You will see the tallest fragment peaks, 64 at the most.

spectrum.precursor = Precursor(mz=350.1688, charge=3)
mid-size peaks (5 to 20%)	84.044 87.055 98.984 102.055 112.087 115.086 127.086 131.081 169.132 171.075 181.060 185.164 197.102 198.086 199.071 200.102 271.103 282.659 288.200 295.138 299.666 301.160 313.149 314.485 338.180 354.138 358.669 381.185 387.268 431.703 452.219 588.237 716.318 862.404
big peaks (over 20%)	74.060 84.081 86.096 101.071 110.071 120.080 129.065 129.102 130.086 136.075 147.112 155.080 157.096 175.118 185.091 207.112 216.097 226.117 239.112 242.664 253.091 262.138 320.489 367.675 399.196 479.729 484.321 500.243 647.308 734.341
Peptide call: SPGASFTHDK at M+2
ID confidence: confident
Could also be: none in contention
PTMs: none
Calculated monoisotopic mass: 1045.4829 Da
Cleavages seen: 8 of 9
Protein match: DNA-directed RNA polymerase subunit beta (rpoB, A0A0K2GAJ6)
Residues: 158-167
Species: Nitrospira moscoviensis
Observed mass: 1047.485 Da (M+2 peak)
Residues whose order the peaks leave open: G3-A4
Ions assigned:
* 74.060 = y1²⁺
* 84.081 = K-NH3 immonium
* 110.071 = H immonium
* 120.080 = F immonium
* 129.102 = y1-H2O
* 130.086 = y1-NH3
* 147.112 = y1
* 157.096 = a2
* 185.091 = b2
* 198.086 = internal-GAS-H2O
* 200.102 = y3²⁺
* 216.097 = internal-GAS
* 226.117 = internal-PGA
* 262.138 = y2
* 295.138 = b4-H2O
* 313.149 = b4
* 320.489 = y9³⁺
* 354.138 = internal-THD
* 358.669 = y6-H2O²⁺
* 367.675 = y6²⁺
* 381.185 = y3-H2O
* 399.196 = y3
* 431.703 = y8²⁺
* 500.243 = y4
* 647.308 = y5
* 734.341 = y6
* 862.404 = y8

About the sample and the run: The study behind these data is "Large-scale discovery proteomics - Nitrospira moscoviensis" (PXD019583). Organism(s): Nitrospira moscoviensis. Experimental condition: run type: fraction series; strain: M-1; genome: NZ_CP011801.1; material: cells; medium: NOB mineral salts medium with nitrite; setting: membrane bioreactor, steady state; extract: soluble protein fraction, high pH reversed-phase fractionated; fraction: high pH fraction 2. Proteins were proteolysed with trypsin. Data acquired on Q Exactive.